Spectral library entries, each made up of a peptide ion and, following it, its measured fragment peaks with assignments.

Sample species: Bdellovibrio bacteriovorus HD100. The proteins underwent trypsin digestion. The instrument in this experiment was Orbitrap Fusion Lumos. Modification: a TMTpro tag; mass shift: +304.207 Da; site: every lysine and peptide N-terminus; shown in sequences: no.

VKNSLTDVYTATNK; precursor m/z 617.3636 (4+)
136.075 / 148 <imm(Y)>
226.813 / 81
226.829 / 97
233.179 / 51
305.214 / 89 <tag ion>
323.224 / 124
388.286 / 89
404.283 / 73 <b1>
418.794 / 101 <b2²⁺>
420.023 / 64
427.021 / 67
451.319 / 812 <y1>
480.299 / 84
480.548 / 68
487.324 / 101
519.332 / 194 <b4²⁺>
548.077 / 84
548.328 / 115
550.387 / 229
565.362 / 186 <y2>
569.026 / 59
575.875 / 115 <b5²⁺>
640.062 / 212
651.436 / 210
666.409 / 188 <y3>
683.912 / 1000 <b7²⁺>
730.101 / 101
730.434 / 303
733.446 / 342 <b8²⁺>
764.449 / 82
773.450 / 164
814.978 / 50 <b9²⁺>
844.916 / 83
845.415 / 165
845.916 / 243
856.497 / 54 <b10-H2O²⁺>
880.024 / 50
1015.080 / 116
1079.608 / 50
1529.688 / 51
Confidence: confident

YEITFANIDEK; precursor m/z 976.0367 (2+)
226.825 / 717
230.170 / 329
305.214 / 492 <tag ion>
388.288 / 154
440.283 / 217 <a1>
451.319 / 615 <y1>
468.276 / 600 <b1>
562.353 / 120 <y2-H2O>
569.323 / 137 <a2>
580.362 / 859 <y2>
597.319 / 1000 <b2>
682.406 / 197 <a3>
695.389 / 449 <y3>
710.404 / 520 <b3>
793.441 / 143 <b4-H2O>
808.479 / 196 <y4>
811.450 / 496 <b4>
863.465 / 113
922.512 / 343 <y5>
958.519 / 233 <b5>
959.528 / 365
967.531 / 292 <precursor-NH3²⁺>
993.552 / 364 <y6>
1029.551 / 292 <b6>
1030.557 / 324 <b6 M+1>
1140.622 / 181 <y7>
1141.623 / 273
1143.596 / 279 <b7>
1144.601 / 297 <b7 M+1>
1241.674 / 226 <y8>
1242.667 / 323
1257.682 / 216
1355.751 / 174
1371.716 / 163 <b9>
1372.711 / 387
1484.791 / 111
1501.764 / 221
1790.938 / 470
1791.918 / 314
1792.926 / 465
Confidence: confident

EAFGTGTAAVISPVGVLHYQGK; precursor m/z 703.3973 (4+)
136.075 / 354 <imm(Y)>
226.822 / 434
323.224 / 174
343.694 / 224
405.719 / 169
425.225 / 232
460.287 / 206
466.743 / 397
468.764 / 177 <y5²⁺>
475.748 / 763
484.754 / 208
505.295 / 243 <b2>
508.342 / 272 <y2>
511.267 / 639
589.328 / 170
603.353 / 266 <y8²⁺>
636.400 / 230 <y3>
652.361 / 324 <b3>
656.378 / 177
680.055 / 158
686.382 / 924
699.062 / 150
701.411 / 625 <y10²⁺>
709.384 / 345 <b4>
718.070 / 973
744.927 / 446 <y11²⁺>
751.091 / 583
794.107 / 1000
799.463 / 442 <y4>
801.469 / 340 <y12²⁺>
810.430 / 151 <b5>
851.002 / 151 <y13²⁺>
867.452 / 150 <b6>
900.510 / 208
936.520 / 301 <y5>
950.483 / 183 <b7-H2O>
1049.602 / 178 <y6>
1076.603 / 151
1110.580 / 306 <b9>
1190.656 / 179
Confidence: confident

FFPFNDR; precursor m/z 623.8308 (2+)
175.118 / 443 <y1>
221.084 / 200
225.042 / 354
226.821 / 280
239.094 / 428
295.102 / 197
299.060 / 264
305.213 / 103 <tag ion>
359.171 / 79 <int(PFN)>
369.121 / 86
387.161 / 87 <y3-NH3>
424.287 / 90 <a1>
434.255 / 149
451.319 / 118
452.282 / 343 <b1>
474.196 / 150 <int(PFND)>
547.338 / 144
548.374 / 89
571.354 / 81 <a2>
588.276 / 96
599.349 / 519 <b2>
606.336 / 76
614.253 / 65
631.281 / 278 <y5-NH3>
648.308 / 227 <y5>
676.382 / 406
721.367 / 67
770.896 / 83
778.347 / 110 <y6-NH3>
795.376 / 166 <y6>
839.443 / 149
843.467 / 66 <b4>
942.442 / 67
1068.486 / 169
1074.509 / 149
1085.513 / 1000
1090.531 / 550
1091.533 / 588
1092.531 / 610
1120.531 / 79
Confidence: confident

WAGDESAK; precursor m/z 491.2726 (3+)
217.082 / 51 <int(ES)>
226.813 / 200
226.829 / 305
230.170 / 83
244.092 / 50 <int(AGD)>
245.076 / 54 <int(DE)>
246.156 / 182
259.158 / 70
305.213 / 217 <tag ion>
323.225 / 48
356.209 / 46
362.237 / 112
388.287 / 83
420.237 / 212
420.992 / 192
433.273 / 318
434.259 / 120
442.273 / 123
451.319 / 1000 <y1>
463.285 / 327
477.298 / 159
522.356 / 407 <y2>
547.343 / 109
562.328 / 241 <b2>
580.362 / 91
585.333 / 71
609.388 / 222 <y3>
619.350 / 251 <b3>
622.293 / 70
623.296 / 73
644.367 / 78
681.407 / 66
698.419 / 59
711.408 / 105
734.377 / 517 <b4>
745.357 / 46
821.424 / 75
823.453 / 48
863.422 / 127 <b5>
932.437 / 76 <b6-H2O>
Confidence: confident

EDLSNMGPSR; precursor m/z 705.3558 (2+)
226.816 / 394
226.832 / 148
230.170 / 67
305.215 / 54 <tag ion>
342.177 / 224 <y3-NH3>
356.192 / 33
359.203 / 51 <y3>
399.199 / 159 <y4-NH3>
416.226 / 134 <y4>
434.257 / 92 <b1>
530.239 / 43 <y5-NH3>
547.267 / 79 <y5>
549.285 / 259 <b2>
644.283 / 37 <y6-NH3>
661.308 / 46 <y6>
662.368 / 53 <b3>
690.349 / 31
696.350 / 145 <precursor-H2O²⁺>
696.843 / 76 <precursor-NH3²⁺>
731.387 / 40 <b4-H2O>
745.465 / 30
748.341 / 94 <y7>
749.401 / 63 <b4>
843.412 / 38 <y8-H2O>
861.425 / 785 <y8>
863.445 / 223 <b5>
959.427 / 31 <y9-NH3>
976.451 / 179 <y9>
994.484 / 121 <b6>
1051.504 / 119 <b7>
1105.497 / 52
1177.532 / 65
1180.543 / 110
1231.543 / 197
1236.559 / 184
1237.559 / 228
1248.566 / 1000
1253.583 / 790
1254.586 / 902
1255.584 / 924
Confidence: confident